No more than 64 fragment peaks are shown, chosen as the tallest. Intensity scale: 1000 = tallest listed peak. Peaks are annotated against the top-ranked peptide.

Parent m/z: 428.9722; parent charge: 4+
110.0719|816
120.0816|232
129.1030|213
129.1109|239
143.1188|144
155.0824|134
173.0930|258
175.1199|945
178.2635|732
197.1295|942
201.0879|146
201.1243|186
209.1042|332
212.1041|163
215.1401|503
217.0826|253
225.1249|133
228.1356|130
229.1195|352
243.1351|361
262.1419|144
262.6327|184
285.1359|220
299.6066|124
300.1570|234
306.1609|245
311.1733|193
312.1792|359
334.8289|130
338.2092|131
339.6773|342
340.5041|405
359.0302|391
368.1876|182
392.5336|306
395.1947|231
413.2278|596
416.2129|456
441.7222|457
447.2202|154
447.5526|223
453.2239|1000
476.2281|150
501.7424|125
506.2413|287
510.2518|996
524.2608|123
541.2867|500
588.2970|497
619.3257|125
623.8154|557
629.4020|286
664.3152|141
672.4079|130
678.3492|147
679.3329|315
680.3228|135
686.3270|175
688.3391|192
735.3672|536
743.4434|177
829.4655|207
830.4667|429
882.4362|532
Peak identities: {"y1 +R": 175.12, "y2 +H": 312.18, "y3 +T": 413.23, "y4 +Q": 541.29, "y5 +H": 678.35, "y5 2+": 339.68, "y6 +G": 735.37, "y6 2+": 368.19, "y7 +F": 882.44, "y7 2+": 441.72, "y8 2+ +H": 510.25, "y8 3+": 340.50, "y10 2+ +GV": 588.30, "y10 3+": 392.53, "y11 2+ +A": 623.82, "y11 3+": 416.21, "y12 2+ +E": 688.34, "b2 +(pyro)-QL": 225.12, "b3 +L": 338.21, "y4-NH3": 524.26, "y4-H2O 2+": 262.14, "y4-NH3 2+": 262.63, "y8-NH3 2+": 501.74, "y12-H2O 2+": 679.33, "a2": 197.13, "internal EA-CO": 173.09, "internal EA": 201.09, "internal LE-CO": 215.14, "internal AGV": 228.14, "internal LE": 243.14, "internal HF": 285.14, "Imm-H": 110.07, "Imm-F": 120.08}
Possible identities:
1) (pyro)-QLLEAGVHFGHQTHR	0.99
Modifications: cyclisation to pyroglutamate on the N-terminus
Chemical formula: C76H113N25O21
Theoretical neutral mass: 1711.8543 Da
Intensity explained: 62%
Cleavages seen: 12 of 14
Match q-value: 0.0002
Protein match: Small ribosomal subunit protein uS2 (rpsB, Q2K8Y7)
Location: 10-24
Species: Rhizobium etli
Measured neutral mass: 1711.860 Da

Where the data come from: The sample comes from Rhizobium etli CFN 42. Sample conditions: strain: CFN42; material: bacteroids from root nodules; setting: symbiosis with Phaseolus vulgaris; time: 18 days post-inoculation. The digest was prepared with trypsin. Spectra were recorded on LTQ using HCD fragmentation.